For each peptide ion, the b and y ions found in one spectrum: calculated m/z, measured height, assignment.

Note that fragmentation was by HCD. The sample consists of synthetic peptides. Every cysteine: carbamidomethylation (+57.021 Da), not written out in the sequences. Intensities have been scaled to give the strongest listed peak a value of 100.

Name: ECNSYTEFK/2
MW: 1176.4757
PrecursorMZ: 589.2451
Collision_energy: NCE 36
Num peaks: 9
147.113 39 y1
290.081 14 b2
294.181 100 y2
423.224 20 y3
524.271 57 y4
687.335 25 y5
774.367 26 y6
888.410 25 y7
1048.440 2 y8

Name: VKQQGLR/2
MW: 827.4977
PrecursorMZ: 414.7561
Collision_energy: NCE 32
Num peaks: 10
175.119 20 y1
228.171 3 b2
288.203 5 y2
301.174 1 y5(2+)
345.224 5 y3
356.229 2 b3
365.222 11 y6(2+)
473.283 27 y4
601.342 100 y5
729.437 5 y6

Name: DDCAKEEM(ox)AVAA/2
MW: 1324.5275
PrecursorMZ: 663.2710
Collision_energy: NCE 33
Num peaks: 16
161.092 75 y2
231.061 25 b2
260.160 5 y3
331.198 1 y4
391.092 32 b3
424.658 13 b7(2+)
462.129 17 b4
498.176 100 b8(2+)
533.694 32 b9(2+)
590.224 6 b5
719.266 12 b6
848.309 30 b7
864.413 3 y8
995.344 26 b8
1066.382 56 b9
1165.450 5 b10

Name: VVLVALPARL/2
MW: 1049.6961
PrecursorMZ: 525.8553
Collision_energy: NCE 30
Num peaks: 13
199.144 65 b2
285.192 2 y5(2+)
312.228 45 b3
411.297 6 b4
426.787 1 y8(2+)
456.293 52 y4
482.334 6 b5
569.377 30 y5
595.418 1 b6
640.414 100 y6
739.482 56 y7
852.567 60 y8
951.635 2 y9

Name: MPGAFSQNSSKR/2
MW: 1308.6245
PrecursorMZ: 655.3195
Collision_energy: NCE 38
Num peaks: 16
175.119 40 y1
229.101 13 b2
286.122 27 b3
357.159 13 b4
390.246 4 y3
403.709 11 y7(2+)
512.762 12 y9(2+)
541.273 18 y10(2+)
589.799 91 y11(2+)
591.321 26 y5
719.379 27 y6
806.411 89 y7
953.480 83 y8
1024.517 26 y9
1081.538 100 y10
1178.591 36 y11

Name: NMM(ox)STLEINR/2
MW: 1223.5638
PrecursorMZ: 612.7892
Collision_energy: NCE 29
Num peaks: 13
175.119 8 y1
246.091 12 b2
289.162 15 y2
393.126 18 b3
402.246 20 y3
480.158 3 b4
490.247 4 y8(2+)
531.289 34 y4
555.768 5 y9(2+)
644.373 32 y5
745.420 35 y6
832.452 100 y7
979.488 25 y8

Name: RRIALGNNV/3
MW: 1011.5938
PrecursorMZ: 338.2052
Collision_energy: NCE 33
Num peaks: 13
118.086 16 y1
157.108 9 b2(2+)
213.650 5 b3(2+)
232.129 3 y2
249.169 73 b4(2+)
305.711 30 b5(2+)
313.210 3 b2
334.222 60 b6(2+)
391.243 100 b7(2+)
448.265 29 b8(2+)
497.331 7 b4
667.436 8 b6
781.479 7 b7

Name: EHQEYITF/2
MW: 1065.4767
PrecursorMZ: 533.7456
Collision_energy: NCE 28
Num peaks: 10
166.086 88 y1
267.109 9 b2
267.134 100 y2
344.140 2 b5(2+)
395.167 17 b3
451.206 8 b7(2+)
524.210 27 b4
687.273 82 b5
800.357 70 b6
901.405 17 b7

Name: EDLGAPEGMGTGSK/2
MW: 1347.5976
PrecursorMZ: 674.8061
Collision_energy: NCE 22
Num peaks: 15
245.077 10 b2
291.166 1 y3
358.161 5 b3
415.182 4 b4
432.200 14 y9(2+)
449.235 3 y5
467.719 3 y10(2+)
486.219 28 b5
552.771 9 y12(2+)
637.297 5 y7
766.340 2 y8
863.393 100 y9
934.430 7 y10
991.451 18 y11
1104.535 2 y12

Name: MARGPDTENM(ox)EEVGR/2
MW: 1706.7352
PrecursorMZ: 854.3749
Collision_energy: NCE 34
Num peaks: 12
175.119 15 y1
232.140 5 y2
331.209 30 y3
359.186 30 b3
416.207 5 b4
460.251 20 y4
628.287 100 b6
850.372 5 y7
858.377 15 b8
972.420 10 b9
1080.463 25 y9
1349.564 5 y12

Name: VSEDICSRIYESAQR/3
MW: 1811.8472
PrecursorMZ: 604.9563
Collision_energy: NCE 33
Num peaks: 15
175.119 7 y1
187.108 13 b2
374.215 1 y3
431.177 2 b4
461.247 10 y4
511.773 2 y8(2+)
555.289 7 y9(2+)
590.289 5 y5
635.304 23 y10(2+)
691.846 36 y11(2+)
749.359 38 y12(2+)
753.353 6 y6
813.881 55 y13(2+)
857.397 100 y14(2+)
866.437 3 y7

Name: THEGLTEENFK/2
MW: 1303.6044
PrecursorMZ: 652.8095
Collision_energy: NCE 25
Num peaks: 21
147.113 7 y1
239.114 100 b2
294.181 6 y2
368.156 39 b3
408.224 7 y3
425.178 6 b4
506.223 2 b9(2+)
537.267 7 y4
538.262 14 b5
579.757 2 b10(2+)
602.286 44 y10(2+)
639.310 4 b6
666.309 5 y5
767.357 16 y6
768.352 9 b7
880.441 4 y7
897.395 6 b8
937.463 40 y8
1011.438 6 b9
1066.505 78 y9
1158.506 5 b10

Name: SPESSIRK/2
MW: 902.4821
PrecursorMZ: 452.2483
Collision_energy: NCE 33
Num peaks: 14
147.113 34 y1
185.092 29 b2
303.214 5 y2
314.135 11 b3
360.206 5 y6(2+)
379.196 5 b7(2+)
401.167 3 b4
408.732 100 y7(2+)
416.298 7 y3
503.330 17 y4
590.362 71 y5
719.405 66 y6
757.384 2 b7
816.457 6 y7

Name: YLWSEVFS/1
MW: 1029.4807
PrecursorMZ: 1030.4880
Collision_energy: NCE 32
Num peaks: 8
253.118 38 y2
277.155 100 b2
352.187 3 y3
463.234 63 b3
550.266 43 b4
679.309 34 b5
778.377 18 b6
925.445 3 b7